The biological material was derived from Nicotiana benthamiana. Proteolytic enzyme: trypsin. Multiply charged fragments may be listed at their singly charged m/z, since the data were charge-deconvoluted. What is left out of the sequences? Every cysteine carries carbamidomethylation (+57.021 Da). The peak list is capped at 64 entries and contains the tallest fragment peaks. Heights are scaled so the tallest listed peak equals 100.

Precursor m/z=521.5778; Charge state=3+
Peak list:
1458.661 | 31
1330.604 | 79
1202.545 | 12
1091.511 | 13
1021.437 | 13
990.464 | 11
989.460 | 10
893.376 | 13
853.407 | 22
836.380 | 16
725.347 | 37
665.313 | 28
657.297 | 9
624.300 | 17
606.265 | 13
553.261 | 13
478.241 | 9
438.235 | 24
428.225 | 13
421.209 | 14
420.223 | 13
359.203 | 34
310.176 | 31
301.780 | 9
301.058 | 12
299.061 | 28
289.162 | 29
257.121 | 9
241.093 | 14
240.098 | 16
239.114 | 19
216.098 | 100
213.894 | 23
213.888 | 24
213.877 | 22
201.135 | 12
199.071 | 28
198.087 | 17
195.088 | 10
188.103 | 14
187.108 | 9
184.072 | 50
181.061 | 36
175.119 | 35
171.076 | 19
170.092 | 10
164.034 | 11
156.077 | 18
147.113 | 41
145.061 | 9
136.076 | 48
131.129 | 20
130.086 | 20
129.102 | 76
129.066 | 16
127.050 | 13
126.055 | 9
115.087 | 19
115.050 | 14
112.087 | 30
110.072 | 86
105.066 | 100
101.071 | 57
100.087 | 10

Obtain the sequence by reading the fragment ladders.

Precursor m/z 521.5778, charge 3+, neutral mass 1561.712 Da.

y ions: C-terminus first, starting mass water plus a proton (19.018):
y1 147.113: +128.095 = K
y2 310.176: +163.063 = Y
y3 438.235: +128.059 = Q
y4 553.261: +115.026 = D
y5 624.300: +71.039 = A
y6 725.347: +101.047 = T
y7 853.407: +128.060 = Q
y8 990.464: +137.057 = H
y9 1091.511: +101.047 = T
Difference between MH+ and the last y ion: 471.21 = an open gap

So far the sequence reads [gap 471.21]THQTADQYK, with masses in place of the unread parts.

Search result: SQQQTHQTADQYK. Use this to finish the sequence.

471.21: SQQQ, 471.208 by calculation
Total: 1561.712 Da calculated, 1561.712 Da from the precursor.

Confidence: 99%
Labelled peaks: imm. Q = 101.071; imm. H = 110.072; y1-H2O+ = 129.102; y1-NH3+ = 130.086; imm. Y = 136.076; y1+ = 147.113; a2+ = 188.103; b2-H2O+ = 198.087; b2-NH3+ = 199.071; b2+ = 216.098; TH internal = 239.114; y2+ = 310.176; y3-H2O+ = 420.223; y3-NH3+ = 421.209; y3+ = 438.235; y4+ = 553.261; y5+ = 624.300; y11-H2O++ = 665.313; y6+ = 725.347; y7-NH3+ = 836.380; y7+ = 853.407; y8+ = 990.464; y9+ = 1091.511; y10-NH3+ = 1202.545; y11-NH3+ = 1330.604; y12-NH3+ = 1458.661